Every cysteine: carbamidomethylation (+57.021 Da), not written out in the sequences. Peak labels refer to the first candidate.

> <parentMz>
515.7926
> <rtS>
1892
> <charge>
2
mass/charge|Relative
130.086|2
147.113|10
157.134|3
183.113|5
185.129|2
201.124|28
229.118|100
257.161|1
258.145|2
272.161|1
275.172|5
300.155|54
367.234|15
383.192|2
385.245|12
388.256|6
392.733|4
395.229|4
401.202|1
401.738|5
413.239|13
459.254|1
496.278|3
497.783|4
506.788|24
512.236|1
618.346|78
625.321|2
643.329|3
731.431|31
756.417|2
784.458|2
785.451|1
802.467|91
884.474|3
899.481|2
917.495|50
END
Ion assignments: 147.113 [y1], 275.172 [y2], 388.256 [y3], 618.346 [y5], 731.431 [y6], 802.467 [y7], 401.738 [y7++], 917.495 [y8], 459.254 [y8++], 229.118 [b2], 300.155 [b3], 413.239 [b4], 643.329 [b6], 756.417 [b7], 884.474 [b8], 130.086 [y1-NH3], 257.161 [y2-H2O], 258.145 [y2-NH3], 784.458 [y7-H2O], 392.733 [y7-H2O++], 899.481 [y8-H2O], 395.229 [b4-H2O], 496.278 [b5-H2O], 625.321 [b6-H2O], 201.124 [a2], 272.161 [a3], 385.245 [a4], 506.788 [prec-H2O++], 157.134 [internal AL-CO], 185.129 [internal AL], 401.202 [internal DALT]
Sequence: IDALTEIQK
Confidence: 0.99
Could also be: none
PTMs: none; Chemical formula: C45H79N11O16; Theoretical neutral mass: 1029.5706 Da; Matched intensity: 95%; Bond coverage: 7 of 8; Precursor neutral mass: 1029.571 Da; Stretches of unproven order: T5-E6

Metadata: Conditions of this sample: run type: standard. Dissociation method: HCD. The peptides are synthetic standards.